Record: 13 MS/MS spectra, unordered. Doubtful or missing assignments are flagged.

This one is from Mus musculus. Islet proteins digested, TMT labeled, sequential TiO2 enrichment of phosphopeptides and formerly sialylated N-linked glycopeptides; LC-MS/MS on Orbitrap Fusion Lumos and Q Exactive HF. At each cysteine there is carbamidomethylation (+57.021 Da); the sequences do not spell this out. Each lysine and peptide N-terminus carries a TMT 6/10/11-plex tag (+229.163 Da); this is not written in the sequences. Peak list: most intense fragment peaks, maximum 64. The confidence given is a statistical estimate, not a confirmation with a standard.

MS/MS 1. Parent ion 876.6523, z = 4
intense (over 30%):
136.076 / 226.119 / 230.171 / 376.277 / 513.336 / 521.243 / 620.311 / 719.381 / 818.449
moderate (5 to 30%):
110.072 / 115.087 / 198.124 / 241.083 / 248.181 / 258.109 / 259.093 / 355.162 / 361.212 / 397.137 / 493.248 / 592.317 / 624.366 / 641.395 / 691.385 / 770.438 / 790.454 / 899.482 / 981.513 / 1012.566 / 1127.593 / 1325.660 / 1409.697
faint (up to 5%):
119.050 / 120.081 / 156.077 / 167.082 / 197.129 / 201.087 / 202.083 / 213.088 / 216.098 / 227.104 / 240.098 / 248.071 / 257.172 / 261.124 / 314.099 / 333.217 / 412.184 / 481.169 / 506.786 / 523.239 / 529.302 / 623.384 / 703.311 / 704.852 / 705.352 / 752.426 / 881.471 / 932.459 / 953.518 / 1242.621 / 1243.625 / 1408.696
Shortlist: {"MCVVVYPQEGNS[Phospho]GAEETTDDLEEQHK": "weak", "MCVVVYPQEGNSGAEETT[Phospho]DDLEEQHK": "weak", "MCVVVYPQEGNSGAEET[Phospho]TDDLEEQHK": "very weak"}
Fragment assignments for the leading candidate:
376.277  y1 +K
513.336  y2 +H
257.172  y2++
641.395  y3 +Q
770.438  y4 +E
899.482  y5 +E
1012.566  y6 +L
506.786  y6++
1127.593  y7 +D
1242.621  y8 +D
361.212  b1 +M
521.243  b2 +C
620.311  b3 +V
719.381  b4 +V
818.449  b5 +V
981.513  b6 +Y
623.384  y3-H2O
624.366  y3-NH3
752.426  y4-H2O
881.471  y5-H2O
1325.660  y9-H2O
333.217  a1
493.248  a2
592.317  a3
691.385  a4
790.454  a5
953.518  a6
198.124  internal PQ-CO
201.087  internal AE
226.119  internal PQ
240.098  internal QE-H2O
241.083  internal EE-H2O
258.109  internal QE
259.093  internal EE
261.124  internal YP
355.162  internal PQE
412.184  internal PQEG
110.072  Imm-H
136.076  Imm-Y
230.171  intact tag
1243.625  y8 M+1

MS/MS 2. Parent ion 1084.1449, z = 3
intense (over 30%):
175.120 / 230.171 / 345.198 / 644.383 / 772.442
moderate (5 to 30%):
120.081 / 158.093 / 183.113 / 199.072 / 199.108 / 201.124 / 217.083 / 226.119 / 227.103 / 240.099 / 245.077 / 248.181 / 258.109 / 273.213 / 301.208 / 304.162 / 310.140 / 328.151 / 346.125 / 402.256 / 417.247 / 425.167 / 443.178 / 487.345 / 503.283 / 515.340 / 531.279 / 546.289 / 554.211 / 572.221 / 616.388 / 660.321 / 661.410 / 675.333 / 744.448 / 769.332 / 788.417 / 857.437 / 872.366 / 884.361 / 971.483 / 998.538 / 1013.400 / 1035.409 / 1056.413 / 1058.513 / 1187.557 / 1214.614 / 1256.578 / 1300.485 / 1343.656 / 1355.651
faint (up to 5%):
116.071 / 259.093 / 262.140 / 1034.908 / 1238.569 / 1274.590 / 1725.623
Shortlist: {"ATLEQPETDEVEQVS[Phospho]ESNS[Phospho]IEELER": "strong"}
Mods: phosphorylation on S15 and phosphorylation on S19 | Formula: C125[13C]4H211N32[15N]O60P2 | Cleavages seen: 14 of 24 | Stretches of unproven order: P6-E7, T8-D9, V11-S19
Fragment assignments:
175.120  y1 +R
304.162  y2 +E
417.247  y3 +L
546.289  y4 +E
675.333  y5 +E
788.417  y6 +I
301.208  b1 +A
402.256  b2 +T
515.340  b3 +L
644.383  b4 +E
772.442  b5 +Q
998.538  b7 +PE
1214.614  b9 +TD
1343.656  b10 +E
158.093  y1-NH3
857.437  y7-H3PO4
971.483  y8-H3PO4
1058.513  y9-H3PO4
1187.557  y10-H3PO4
273.213  a1
487.345  a3
616.388  a4
744.448  a5
199.072  internal TD-H2O
199.108  internal PE-CO
217.083  internal TD
226.119  internal QP
227.103  internal PE
240.099  internal EQ-H2O
245.077  internal DE
258.109  internal EQ
259.093  internal EE
310.140  internal PET-H2O
328.151  internal PET
346.125  internal ETD
443.178  internal PETD
572.221  internal PETDE
230.171  intact tag

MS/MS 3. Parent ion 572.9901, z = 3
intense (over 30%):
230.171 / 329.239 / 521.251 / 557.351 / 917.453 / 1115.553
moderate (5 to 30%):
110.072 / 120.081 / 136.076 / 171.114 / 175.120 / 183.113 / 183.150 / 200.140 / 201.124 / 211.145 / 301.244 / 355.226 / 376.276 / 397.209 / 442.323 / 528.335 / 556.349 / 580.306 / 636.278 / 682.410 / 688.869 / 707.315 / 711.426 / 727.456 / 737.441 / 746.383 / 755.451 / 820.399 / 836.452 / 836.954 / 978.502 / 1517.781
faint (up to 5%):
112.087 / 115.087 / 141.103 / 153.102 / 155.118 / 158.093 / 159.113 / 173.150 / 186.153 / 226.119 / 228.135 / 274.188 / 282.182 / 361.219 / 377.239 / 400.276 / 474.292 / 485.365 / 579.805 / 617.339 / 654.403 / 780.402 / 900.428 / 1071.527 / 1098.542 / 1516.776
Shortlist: {"VIDPPINS[Phospho]PVK": "strong"}
Mods: phosphorylation on S8 | Formula: C70[13C]8H132N15[15N]2O23P | Cleavages seen: 5 of 10 | Stretches of unproven order: P5-V10
Fragment assignments:
376.276  y1 +K
329.239  b1 +V
442.323  b2 +I
557.351  b3 +D
654.403  b4 +P
301.244  a1
230.171  intact tag

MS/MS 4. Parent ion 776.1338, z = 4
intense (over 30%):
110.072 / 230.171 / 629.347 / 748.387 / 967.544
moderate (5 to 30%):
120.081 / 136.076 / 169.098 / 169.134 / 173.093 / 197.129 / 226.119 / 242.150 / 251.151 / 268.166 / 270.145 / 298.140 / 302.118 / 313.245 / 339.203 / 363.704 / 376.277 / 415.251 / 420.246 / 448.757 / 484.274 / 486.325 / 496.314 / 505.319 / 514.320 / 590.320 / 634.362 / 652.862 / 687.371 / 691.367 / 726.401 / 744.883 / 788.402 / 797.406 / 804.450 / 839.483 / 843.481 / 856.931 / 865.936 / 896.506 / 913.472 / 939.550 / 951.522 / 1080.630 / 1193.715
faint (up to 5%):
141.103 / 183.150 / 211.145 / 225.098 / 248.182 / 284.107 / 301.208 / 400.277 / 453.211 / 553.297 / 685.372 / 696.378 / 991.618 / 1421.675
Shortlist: {"ANVDPLGALIHS[Phospho]DSES[Phospho]DKEEK": "moderate", "ANVDPLGALIHSDS[Phospho]ES[Phospho]DKEEK": "very weak", "ANVDPLGALIHS[Phospho]DS[Phospho]ESDKEEK": "very weak"}
Fragment assignments for the leading candidate:
376.277  y1 +K
505.319  y2 +E
634.362  y3 +E
991.618  y4 +K
496.314  y4++
301.208  b1 +A
415.251  b2 +N
514.320  b3 +V
629.347  b4 +D
726.401  b5 +P
839.483  b6 +L
896.506  b7 +G
967.544  b8 +A
1080.630  b9 +L
1193.715  b10 +I
652.862  y7-H3PO4++
696.378  y8-H3PO4++
486.325  a3
939.550  a8
183.150  internal PL-CO
211.145  internal PL
242.150  internal LGA
251.151  internal IH
268.166  internal PLG
339.203  internal PLGA
110.072  Imm-H
230.171  intact tag

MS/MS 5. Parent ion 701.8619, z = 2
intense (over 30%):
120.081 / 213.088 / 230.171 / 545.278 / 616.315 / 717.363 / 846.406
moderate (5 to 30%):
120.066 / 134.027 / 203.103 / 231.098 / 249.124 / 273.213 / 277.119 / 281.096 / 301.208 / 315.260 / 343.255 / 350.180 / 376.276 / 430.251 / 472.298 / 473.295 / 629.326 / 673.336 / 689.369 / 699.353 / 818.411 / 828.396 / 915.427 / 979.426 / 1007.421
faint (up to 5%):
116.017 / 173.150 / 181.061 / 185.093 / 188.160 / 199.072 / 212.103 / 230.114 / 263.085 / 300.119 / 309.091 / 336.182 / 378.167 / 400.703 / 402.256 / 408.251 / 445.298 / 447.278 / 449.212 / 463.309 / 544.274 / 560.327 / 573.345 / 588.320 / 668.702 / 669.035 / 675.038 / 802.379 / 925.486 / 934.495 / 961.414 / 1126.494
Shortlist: unknown

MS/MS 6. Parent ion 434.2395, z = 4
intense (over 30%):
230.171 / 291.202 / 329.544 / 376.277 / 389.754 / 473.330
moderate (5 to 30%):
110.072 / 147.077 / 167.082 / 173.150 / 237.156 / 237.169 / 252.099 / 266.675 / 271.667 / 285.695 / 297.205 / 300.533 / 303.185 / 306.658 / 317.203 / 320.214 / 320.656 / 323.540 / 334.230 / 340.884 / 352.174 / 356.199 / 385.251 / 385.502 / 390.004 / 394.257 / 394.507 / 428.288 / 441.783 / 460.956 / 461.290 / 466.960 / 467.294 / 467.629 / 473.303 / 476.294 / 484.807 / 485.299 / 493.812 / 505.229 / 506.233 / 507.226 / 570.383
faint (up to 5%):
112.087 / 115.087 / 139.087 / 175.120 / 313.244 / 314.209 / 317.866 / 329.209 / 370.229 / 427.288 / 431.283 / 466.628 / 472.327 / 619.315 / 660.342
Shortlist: {"SRS[Phospho]KS[Phospho]PPK": "very strong"}
Mods: phosphorylation on S3 and phosphorylation on S5 | Formula: C61[13C]12H129N16[15N]3O24P2 | Cleavages seen: 6 of 7 | Stretches of unproven order: K4-S5
Fragment assignments:
376.277  y1 +K
473.330  y2 +P
237.169  y2++
570.383  y3 +P
285.695  y3++
317.203  b1 +S
473.303  b2 +R
237.156  b2++
320.656  b3++ +S[Phospho]
271.667  b3-H3PO4++
112.087  Imm-R-NH3
230.171  intact tag

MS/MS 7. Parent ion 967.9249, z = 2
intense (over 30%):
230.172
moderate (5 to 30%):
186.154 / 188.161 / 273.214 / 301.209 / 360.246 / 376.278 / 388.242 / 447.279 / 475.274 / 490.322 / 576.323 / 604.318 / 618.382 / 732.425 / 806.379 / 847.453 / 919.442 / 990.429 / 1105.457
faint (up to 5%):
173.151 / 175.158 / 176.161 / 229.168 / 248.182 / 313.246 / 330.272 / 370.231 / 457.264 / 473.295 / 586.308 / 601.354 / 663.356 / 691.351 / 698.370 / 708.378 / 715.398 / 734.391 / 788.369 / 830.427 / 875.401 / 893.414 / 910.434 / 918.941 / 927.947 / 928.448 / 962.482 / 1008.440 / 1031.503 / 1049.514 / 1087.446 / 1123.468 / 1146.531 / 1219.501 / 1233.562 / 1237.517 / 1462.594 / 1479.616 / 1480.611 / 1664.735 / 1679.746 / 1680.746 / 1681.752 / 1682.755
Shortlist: {"ASSESDS[Phospho]DDNQNK": "very strong"}
Mods: phosphorylation on S7 | Formula: C67[13C]8H122N19[15N]2O36P | Cleavages seen: 12 of 12 | Stretches of unproven order: none
Fragment assignments:
376.278  y1 +K
490.322  y2 +N
618.382  y3 +Q
732.425  y4 +N
847.453  y5 +D
962.482  y6 +D
301.209  b1 +A
388.242  b2 +S
475.274  b3 +S
604.318  b4 +E
691.351  b5 +S
806.379  b6 +D
473.295  y2-NH3
601.354  y3-NH3
715.398  y4-NH3
830.427  y5-NH3
1031.503  y7-H3PO4
1146.531  y8-H3PO4
1233.562  y9-H3PO4
370.231  b2-H2O
457.264  b3-H2O
586.308  b4-H2O
788.369  b6-H2O
875.401  b7-H3PO4
990.429  b8-H3PO4
1105.457  b9-H3PO4
1219.501  b10-H3PO4
273.214  a1
360.246  a2
447.279  a3
576.323  a4
663.356  a5
918.941  p-H3PO4++
230.172  intact tag
919.442  p-H3PO4++ M+1

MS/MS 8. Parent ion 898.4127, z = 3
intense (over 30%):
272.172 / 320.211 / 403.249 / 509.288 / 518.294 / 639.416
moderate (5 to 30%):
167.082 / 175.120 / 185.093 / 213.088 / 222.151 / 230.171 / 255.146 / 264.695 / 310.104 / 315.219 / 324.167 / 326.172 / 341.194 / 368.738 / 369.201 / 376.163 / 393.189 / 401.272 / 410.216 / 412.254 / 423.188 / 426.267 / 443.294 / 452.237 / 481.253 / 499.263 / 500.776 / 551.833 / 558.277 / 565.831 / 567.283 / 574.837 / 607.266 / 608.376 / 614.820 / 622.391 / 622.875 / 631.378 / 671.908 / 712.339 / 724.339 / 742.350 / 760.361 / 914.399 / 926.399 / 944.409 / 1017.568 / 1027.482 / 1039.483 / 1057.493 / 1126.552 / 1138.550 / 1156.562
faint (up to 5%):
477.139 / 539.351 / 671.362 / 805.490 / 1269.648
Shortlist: {"GRLT[Phospho]PS[Phospho]PDIIVLSDNEASS[Phospho]PR": "strong"}
Mods: phosphorylation on T4, phosphorylation on S6 and phosphorylation on S19 | Formula: C102[13C]4H181N29[15N]O45P3 | Cleavages seen: 5 of 20 | Stretches of unproven order: G1-R2, L3-T4, P5-D8, I9-S19
Fragment assignments:
175.120  y1 +R
272.172  y2 +P
443.294  b2 +GR
222.151  b2++
369.201  b4++ +LT[Phospho]
607.266  b8++
255.146  y2-NH3
341.194  y3-H3PO4
499.263  y5-H3PO4
742.350  y7-H3PO4
944.409  y9-H3PO4
1057.493  y10-H3PO4
1156.562  y11-H3PO4
1269.648  y12-H3PO4
426.267  b2-NH3
539.351  b3-NH3
639.416  b4-H3PO4
320.211  b4-H3PO4++
368.738  b5-H3PO4++
452.237  b6-H3PO4++
558.277  b8-H3PO4++
614.820  b9-H3PO4++
671.362  b10-H3PO4++
185.093  internal PD-CO
213.088  internal PD
326.172  internal PDI
477.139  internal PS[Phospho]PD
230.171  intact tag

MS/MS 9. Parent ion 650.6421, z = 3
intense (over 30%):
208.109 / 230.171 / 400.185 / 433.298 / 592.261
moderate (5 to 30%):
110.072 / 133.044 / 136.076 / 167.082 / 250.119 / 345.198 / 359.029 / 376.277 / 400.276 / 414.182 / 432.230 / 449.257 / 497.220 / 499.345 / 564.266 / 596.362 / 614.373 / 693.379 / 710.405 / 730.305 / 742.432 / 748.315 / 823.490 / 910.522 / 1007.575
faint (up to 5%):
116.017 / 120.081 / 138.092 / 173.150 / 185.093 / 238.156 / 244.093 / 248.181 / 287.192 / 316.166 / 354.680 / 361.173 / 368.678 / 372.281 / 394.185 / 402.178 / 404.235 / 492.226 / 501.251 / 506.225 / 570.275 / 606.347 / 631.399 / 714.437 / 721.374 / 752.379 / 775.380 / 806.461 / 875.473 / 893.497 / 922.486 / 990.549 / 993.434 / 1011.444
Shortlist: {"DSCSS[Phospho]PPSLNYGK": "strong", "DSCS[Phospho]SPPSLNYGK": "very weak"}
Mods: phosphorylation on S5 | Formula: C74[13C]8H131N18[15N]2O30PS | Cleavages seen: 10 of 12 | Stretches of unproven order: S4-P6
Fragment assignments for the leading candidate:
376.277  y1 +K
433.298  y2 +G
596.362  y3 +Y
710.405  y4 +N
823.490  y5 +L
910.522  y6 +S
1007.575  y7 +P
345.198  b1 +D
432.230  b2 +S
592.261  b3 +C
693.379  y4-NH3
806.461  y5-NH3
893.497  y6-NH3
990.549  y7-NH3
748.315  b5-H3PO4
404.235  a2
564.266  a3
133.044  Imm-C(cam)
136.076  Imm-Y
230.171  intact tag

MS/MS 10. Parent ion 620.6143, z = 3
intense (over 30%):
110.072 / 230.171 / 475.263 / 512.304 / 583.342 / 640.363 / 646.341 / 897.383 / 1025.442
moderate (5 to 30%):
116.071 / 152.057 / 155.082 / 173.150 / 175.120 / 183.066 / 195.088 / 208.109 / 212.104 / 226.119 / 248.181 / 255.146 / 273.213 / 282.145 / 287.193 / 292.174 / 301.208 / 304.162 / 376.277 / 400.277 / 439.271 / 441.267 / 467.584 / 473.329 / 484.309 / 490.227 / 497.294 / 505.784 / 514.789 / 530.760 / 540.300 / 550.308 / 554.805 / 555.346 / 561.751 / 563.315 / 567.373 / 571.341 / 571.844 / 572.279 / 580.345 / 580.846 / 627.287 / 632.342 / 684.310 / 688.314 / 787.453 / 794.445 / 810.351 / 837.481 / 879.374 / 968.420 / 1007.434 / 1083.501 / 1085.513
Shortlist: {"GPGAAGPGASGS[Phospho]GHGEER": "strong", "GPGAAGPGAS[Phospho]GSGHGEER": "very weak"}
Mods: phosphorylation on S12 | Formula: C69[13C]4H116N24[15N]O30P | Cleavages seen: 11 of 17 | Stretches of unproven order: P2-G3, P7-G8, A9-S12, G15-E16
Fragment assignments for the leading candidate:
175.120  y1 +R
304.162  y2 +E
490.227  y4 +GE
627.287  y5 +H
684.310  y6 +G
287.193  b1 +G
441.267  b3 +PG
512.304  b4 +A
583.342  b5 +A
640.363  b6 +G
794.445  b8 +PG
810.351  y8-H3PO4
897.383  y9-H3PO4
968.420  y10-H3PO4
1025.442  y11-H3PO4
561.751  y12-H3PO4++
484.309  a4
555.346  a5
155.082  internal PG
195.088  internal GH
212.104  internal GPG
226.119  internal PGA
110.072  Imm-H
230.171  intact tag

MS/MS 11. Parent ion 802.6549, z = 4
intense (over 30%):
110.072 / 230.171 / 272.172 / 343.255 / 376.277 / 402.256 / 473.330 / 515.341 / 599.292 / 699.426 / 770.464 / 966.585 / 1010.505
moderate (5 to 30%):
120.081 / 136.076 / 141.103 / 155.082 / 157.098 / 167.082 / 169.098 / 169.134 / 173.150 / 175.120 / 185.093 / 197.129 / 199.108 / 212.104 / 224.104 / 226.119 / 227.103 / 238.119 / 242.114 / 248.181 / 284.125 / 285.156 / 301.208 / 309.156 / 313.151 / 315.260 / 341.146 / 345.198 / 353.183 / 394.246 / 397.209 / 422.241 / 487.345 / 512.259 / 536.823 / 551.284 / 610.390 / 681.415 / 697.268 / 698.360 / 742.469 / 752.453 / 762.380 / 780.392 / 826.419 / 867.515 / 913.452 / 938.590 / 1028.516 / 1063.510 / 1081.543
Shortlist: {"ATLPSAPVPGPGLETAGPADAPSGAVSGGGS[Phospho]PR": "very strong"}
Mods: phosphorylation on S31 | Formula: C132[13C]4H221N37[15N]O49P | Cleavages seen: 10 of 32 | Stretches of unproven order: P4-S5, P9-V26, S27-S31
Fragment assignments:
175.120  y1 +R
272.172  y2 +P
697.268  y7
301.208  b1 +A
402.256  b2 +T
515.341  b3 +L
699.426  b5 +PS
770.464  b6 +A
867.515  b7 +P
966.585  b8 +V
512.259  y6-H3PO4
599.292  y7-H3PO4
698.360  y8-H3PO4
826.419  y10-H3PO4
913.452  y11-H3PO4
1010.505  y12-H3PO4
1081.543  y13-H3PO4
681.415  b5-H2O
752.453  b6-H2O
487.345  a3
742.469  a6
938.590  a8
141.103  internal AP-CO
155.082  internal PG
157.098  internal PS-CO
167.082  internal PS-H2O
169.098  internal AP
169.134  internal PV-CO
185.093  internal PS
197.129  internal PV
212.104  internal GPG
224.104  internal PSG-H2O
226.119  internal AGP
242.114  internal PSG
284.125  internal PAD
309.156  internal PGPG
313.151  internal APSG
341.146  internal GPAD
353.183  internal PSAP
397.209  internal PGLE
422.241  internal PGPGL
551.284  internal PGPGLE
230.171  intact tag

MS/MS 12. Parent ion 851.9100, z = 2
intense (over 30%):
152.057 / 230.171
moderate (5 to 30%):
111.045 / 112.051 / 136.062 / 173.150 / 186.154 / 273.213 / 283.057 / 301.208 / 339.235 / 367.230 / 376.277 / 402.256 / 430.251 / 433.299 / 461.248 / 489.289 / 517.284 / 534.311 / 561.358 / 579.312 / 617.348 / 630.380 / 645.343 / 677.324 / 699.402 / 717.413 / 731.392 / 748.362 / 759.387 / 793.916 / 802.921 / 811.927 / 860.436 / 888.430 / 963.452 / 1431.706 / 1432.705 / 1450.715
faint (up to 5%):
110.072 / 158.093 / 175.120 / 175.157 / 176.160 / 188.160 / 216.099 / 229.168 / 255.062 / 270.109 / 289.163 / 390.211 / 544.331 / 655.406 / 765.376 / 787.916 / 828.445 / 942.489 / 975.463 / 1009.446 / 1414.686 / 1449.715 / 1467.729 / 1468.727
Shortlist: {"AESQNESS[Phospho]QGK": "very strong"}
Mods: phosphorylation on S8 | Formula: C60[13C]8H114N17[15N]2O29P | Cleavages seen: 10 of 10 | Stretches of unproven order: none
Fragment assignments:
376.277  y1 +K
433.299  y2 +G
561.358  y3 +Q
301.208  b1 +A
430.251  b2 +E
517.284  b3 +S
645.343  b4 +Q
759.387  b5 +N
888.430  b6 +E
975.463  b7 +S
544.331  y3-NH3
630.380  y4-H3PO4
717.413  y5-H3PO4
273.213  a1
402.256  a2
489.289  a3
617.348  a4
731.392  a5
860.436  a6
802.921  p-H3PO4++
230.171  intact tag

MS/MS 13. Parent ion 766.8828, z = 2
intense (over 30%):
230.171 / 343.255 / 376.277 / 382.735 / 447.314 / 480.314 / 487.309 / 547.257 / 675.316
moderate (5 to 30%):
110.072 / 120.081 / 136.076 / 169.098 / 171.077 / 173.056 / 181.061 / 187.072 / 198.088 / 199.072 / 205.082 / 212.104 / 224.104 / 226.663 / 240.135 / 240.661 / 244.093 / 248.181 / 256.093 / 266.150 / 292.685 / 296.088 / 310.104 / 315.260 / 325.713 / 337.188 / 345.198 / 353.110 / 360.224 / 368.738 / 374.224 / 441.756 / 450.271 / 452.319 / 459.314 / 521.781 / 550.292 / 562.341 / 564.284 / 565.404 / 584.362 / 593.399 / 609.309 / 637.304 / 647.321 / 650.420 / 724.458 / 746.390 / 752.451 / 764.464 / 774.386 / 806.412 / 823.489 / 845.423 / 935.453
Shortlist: {"IHLS[Phospho]SET[Phospho]K": "weak", "IHLSS[Phospho]ET[Phospho]K": "weak"}
Fragment assignments for the leading candidate:
376.277  y1 +K
343.255  b1 +I
480.314  b2 +H
593.399  b3 +L
459.314  y2-H3PO4
315.260  a1
452.319  a2
565.404  a3
110.072  Imm-H
230.171  intact tag